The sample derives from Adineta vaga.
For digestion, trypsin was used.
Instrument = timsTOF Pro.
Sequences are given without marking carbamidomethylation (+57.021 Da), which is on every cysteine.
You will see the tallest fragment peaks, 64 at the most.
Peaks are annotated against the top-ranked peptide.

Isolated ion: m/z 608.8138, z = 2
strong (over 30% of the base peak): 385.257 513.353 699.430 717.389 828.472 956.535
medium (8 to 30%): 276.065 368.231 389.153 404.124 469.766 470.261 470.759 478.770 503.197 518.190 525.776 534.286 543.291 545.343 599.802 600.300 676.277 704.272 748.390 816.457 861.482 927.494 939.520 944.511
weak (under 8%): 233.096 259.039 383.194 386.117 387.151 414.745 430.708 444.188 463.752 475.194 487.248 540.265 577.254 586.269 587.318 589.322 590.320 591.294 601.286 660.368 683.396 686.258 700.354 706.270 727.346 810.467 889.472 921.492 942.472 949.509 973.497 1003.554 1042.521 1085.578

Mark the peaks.
ion	m/z
y_3 +PIR	385.257
y_4 +K	513.353
y_5 +W	699.430
y_6 +E	828.472
y_6++	414.745
y_7 +Q	956.535
y_7++	478.770
y_8 +E	1085.578
y_8++	543.291
b_3 +MEQ	389.153
b_4 +E	518.190
b_5 +W	704.272
b_8 +KPI	1042.521
y_3-NH3	368.231
y_6-H2O	810.467
y_7-NH3	939.520
y_7-H2O++	469.766
y_7-NH3++	470.261
y_8-H2O++	534.286
b_5-H2O	686.258
a_2	233.096
a_5	676.277
precursor-H2O++	599.802
precursor-NH3++	600.300
int(EQE)	387.151
int(QEW)	444.188
y_7-NH3++ 13C	470.759

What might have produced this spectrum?
MEQEWKPIR
Reliability: near certain
Lower-ranked matches: nothing close